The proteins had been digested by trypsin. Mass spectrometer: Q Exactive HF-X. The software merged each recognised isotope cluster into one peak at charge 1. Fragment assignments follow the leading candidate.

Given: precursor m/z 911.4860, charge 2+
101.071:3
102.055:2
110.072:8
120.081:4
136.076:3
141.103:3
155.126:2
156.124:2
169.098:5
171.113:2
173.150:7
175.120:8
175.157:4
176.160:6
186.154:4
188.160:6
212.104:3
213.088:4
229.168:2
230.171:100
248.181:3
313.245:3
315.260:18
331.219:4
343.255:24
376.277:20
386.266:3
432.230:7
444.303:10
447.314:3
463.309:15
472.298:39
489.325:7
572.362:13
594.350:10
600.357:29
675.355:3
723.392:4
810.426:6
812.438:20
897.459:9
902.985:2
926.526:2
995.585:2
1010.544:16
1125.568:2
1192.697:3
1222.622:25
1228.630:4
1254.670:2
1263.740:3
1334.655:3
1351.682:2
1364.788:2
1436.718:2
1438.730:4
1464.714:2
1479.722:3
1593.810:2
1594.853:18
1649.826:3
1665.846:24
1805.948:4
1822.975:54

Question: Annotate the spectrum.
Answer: {"101.071": "immonium Q", "102.055": "immonium E", "213.088": "int PD", "230.171": "whole tag", "315.260": "a(1)", "343.255": "b(1)", "376.277": "y(1)", "444.303": "a(2)", "463.309": "y(2)", "472.298": "b(2)", "572.362": "a(3)", "594.350": "y(3)", "600.357": "b(3)", "723.392": "y(4)", "810.426": "y(5)", "812.438": "b(5)", "897.459": "y(6)", "902.985": "prec-NH3++", "1010.544": "y(7)", "1125.568": "y(8)", "1222.622": "y(9)", "1228.630": "b(9)", "1479.722": "y(11)"}

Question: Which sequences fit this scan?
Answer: [+229.1629]-LEQPDLSSEMSK[+229.1629] (very high, 99%)